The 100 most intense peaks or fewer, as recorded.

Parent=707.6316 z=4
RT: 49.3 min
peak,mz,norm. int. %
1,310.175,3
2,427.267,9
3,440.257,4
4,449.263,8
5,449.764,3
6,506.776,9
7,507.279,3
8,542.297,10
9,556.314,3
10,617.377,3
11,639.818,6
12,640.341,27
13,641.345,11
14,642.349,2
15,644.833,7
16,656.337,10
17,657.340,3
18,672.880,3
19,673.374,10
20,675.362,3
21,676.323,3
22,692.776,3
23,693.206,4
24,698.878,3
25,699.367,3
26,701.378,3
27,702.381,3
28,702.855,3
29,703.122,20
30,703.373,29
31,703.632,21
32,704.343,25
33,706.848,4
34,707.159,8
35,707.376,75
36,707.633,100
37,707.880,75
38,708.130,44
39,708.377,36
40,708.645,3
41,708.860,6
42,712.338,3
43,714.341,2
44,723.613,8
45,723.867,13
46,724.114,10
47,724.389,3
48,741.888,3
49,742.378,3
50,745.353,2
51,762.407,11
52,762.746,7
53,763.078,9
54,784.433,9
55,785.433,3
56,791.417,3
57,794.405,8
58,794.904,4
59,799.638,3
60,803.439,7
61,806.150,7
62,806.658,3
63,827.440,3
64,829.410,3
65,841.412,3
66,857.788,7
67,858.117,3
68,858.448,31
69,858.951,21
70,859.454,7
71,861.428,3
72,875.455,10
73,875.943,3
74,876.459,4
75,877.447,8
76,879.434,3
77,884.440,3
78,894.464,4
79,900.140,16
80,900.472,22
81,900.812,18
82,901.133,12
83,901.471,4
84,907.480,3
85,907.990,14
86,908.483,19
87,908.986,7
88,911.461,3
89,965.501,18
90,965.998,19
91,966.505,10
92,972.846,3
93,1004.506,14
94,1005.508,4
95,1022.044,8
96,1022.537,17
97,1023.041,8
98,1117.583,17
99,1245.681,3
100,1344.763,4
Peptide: KGAAVDGGKLDVGNAEVKLEEENRSLK as its M+1 isotope
Assignment confidence: 90%
Could also be: n/a
Matched intensity: 40%
Bonds covered: 15 of 26
Order not fixed by the main ion series: G2-V5, G13-E16, N23-R24, S25-K27
Explained peaks: 617.377 (y5+); 875.455 (y7+); 1004.506 (y8+); 1117.583 (y9+); 1245.681 (y10+); 1344.763 (y11+); 672.880 (y11++); 858.448 (y15++); 907.990 (y16++); 965.501 (y17++); 1022.044 (y18++); 724.389 (y19+++); 762.407 (y21+++); 900.140 (y26+++); 675.362 (y26++++); 427.267 (b5+); 542.297 (b6+); 656.337 (b8+); 784.433 (b9+); 449.263 (b10++); 506.776 (b11++); 556.314 (b12++); 741.888 (b16++); 791.417 (b17++); 827.440 (b24+++); 440.257 (b10-H2O++); 703.122 (parent-NH3++++); 449.764 (b10++ isotope); 507.279 (b11++ isotope); 657.340 (b8+ isotope); 703.373 (parent-NH3++++ isotope); 762.746 (y21+++ isotope); 763.078 (y21+++ 2nd isotope); 785.433 (b9+ isotope); 858.951 (y15++ isotope); 859.454 (y15++ 2nd isotope); 876.459 (y7+ isotope); 900.472 (y26+++ isotope); 900.812 (y26+++ 2nd isotope); 965.998 (y17++ isotope); 966.505 (y17++ 2nd isotope); 1005.508 (y8+ isotope); 1022.537 (y18++ isotope); 1023.041 (y18++ 2nd isotope)

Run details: Organism(s): Homo sapiens. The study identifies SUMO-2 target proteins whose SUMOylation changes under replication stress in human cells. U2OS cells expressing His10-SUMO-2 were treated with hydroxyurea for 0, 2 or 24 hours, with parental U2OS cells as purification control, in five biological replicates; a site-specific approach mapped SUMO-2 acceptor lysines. Sample details: strain: U2OS; treatment: hydroxyurea; time: 2 h; extract: His10-SUMO-2 conjugate purification (denaturing). The protease here was trypsin. Fragmentation used: HCD.